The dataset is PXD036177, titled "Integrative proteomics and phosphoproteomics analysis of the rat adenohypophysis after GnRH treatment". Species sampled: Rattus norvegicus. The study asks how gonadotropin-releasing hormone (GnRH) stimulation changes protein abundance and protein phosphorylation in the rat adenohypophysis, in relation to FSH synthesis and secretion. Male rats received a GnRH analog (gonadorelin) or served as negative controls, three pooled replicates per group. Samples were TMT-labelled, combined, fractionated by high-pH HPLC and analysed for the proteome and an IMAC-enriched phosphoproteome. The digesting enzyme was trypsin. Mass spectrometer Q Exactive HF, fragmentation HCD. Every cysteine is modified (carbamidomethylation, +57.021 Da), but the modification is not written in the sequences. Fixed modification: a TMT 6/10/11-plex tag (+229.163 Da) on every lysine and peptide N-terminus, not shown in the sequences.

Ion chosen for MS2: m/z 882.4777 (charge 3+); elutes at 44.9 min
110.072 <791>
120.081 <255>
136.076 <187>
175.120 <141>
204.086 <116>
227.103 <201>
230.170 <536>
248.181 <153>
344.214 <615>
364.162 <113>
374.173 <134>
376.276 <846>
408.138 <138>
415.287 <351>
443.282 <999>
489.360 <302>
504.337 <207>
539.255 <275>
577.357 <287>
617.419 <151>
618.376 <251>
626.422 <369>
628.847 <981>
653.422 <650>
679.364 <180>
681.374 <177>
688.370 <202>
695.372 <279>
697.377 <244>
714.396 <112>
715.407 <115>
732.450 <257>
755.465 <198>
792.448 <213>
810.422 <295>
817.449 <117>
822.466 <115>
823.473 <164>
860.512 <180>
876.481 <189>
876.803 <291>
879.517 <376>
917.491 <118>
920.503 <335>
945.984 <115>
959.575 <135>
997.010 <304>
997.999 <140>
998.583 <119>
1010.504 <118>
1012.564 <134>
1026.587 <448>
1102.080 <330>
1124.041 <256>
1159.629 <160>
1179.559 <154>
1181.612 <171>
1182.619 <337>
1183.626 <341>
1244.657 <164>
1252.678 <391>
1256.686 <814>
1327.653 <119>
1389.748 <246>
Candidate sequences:
#1 NVPLPEFPEHPFQEEHLK - 99%
Backbone bonds with an ion: 13 of 17
Organism: Rattus norvegicus
Order taken from the database: P3-L4, P5-E6, P8-E9, Q13-E14
Peak assignments: {"imm(H)": 110.07, "imm(F)": 120.08, "int PE": 227.10, "intact tag": 230.17, "b1": 344.21, "int PEH": 364.16, "int PEF": 374.17, "y1": 376.28, "a2": 415.29, "b2": 443.28, "y2": 489.36, "y3": 626.42, "y8++": 628.85, "b4": 653.42, "y9-H2O++": 688.37, "b10++": 695.37, "y9++": 697.38, "y4": 755.47, "y11++": 810.42, "parent-H2O+++": 876.48, "parent-NH3+++": 876.80, "b6": 879.52, "b14++": 945.98, "y14++": 997.01, "a7": 998.58, "b15++": 1010.50, "y6": 1012.56, "b7": 1026.59, "y16++": 1102.08, "y7": 1159.63, "b9": 1252.68, "y8": 1256.69, "b10": 1389.75}